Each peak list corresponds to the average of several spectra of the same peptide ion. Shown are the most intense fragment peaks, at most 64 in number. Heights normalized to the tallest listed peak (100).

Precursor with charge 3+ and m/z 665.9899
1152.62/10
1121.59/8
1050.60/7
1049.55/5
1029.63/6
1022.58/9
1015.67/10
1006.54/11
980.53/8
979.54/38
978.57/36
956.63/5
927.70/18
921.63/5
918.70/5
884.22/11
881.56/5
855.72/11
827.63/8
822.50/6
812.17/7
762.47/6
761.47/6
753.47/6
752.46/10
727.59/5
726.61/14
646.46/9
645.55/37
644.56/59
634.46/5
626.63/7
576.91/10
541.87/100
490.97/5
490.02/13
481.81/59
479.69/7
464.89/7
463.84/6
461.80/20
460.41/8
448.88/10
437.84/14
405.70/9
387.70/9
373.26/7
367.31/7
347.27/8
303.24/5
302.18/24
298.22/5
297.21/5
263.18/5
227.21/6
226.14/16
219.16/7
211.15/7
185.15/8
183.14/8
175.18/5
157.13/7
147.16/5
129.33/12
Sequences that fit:
#1 AASGSNQEVHC(cam)EPLEVIR - firm
Mods: carbamidomethylation on C11 | Formula: C82H134N26O30S | Bonds covered: 8 of 17 | Stretches of unproven order: G4-S5, N6-E8, C11-E12, P13-I17
Ion assignments: 175.18 -> y1 | 726.61 -> y6 | 1015.67 -> y8 | 1152.62 -> y9 | 576.91 -> y9^2 | 626.63 -> y10^2 | 812.17 -> y13^2 | 541.87 -> y13^3 | 884.22 -> y15^2 | 927.70 -> y16^2 | 855.72 -> y7 or y14^2 | 727.59 -> y6 iso1

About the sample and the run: Sample organism: Zea mays. The spectra were recorded with HCD fragmentation. The fragment scans are low resolution (about ±0.5 m/z).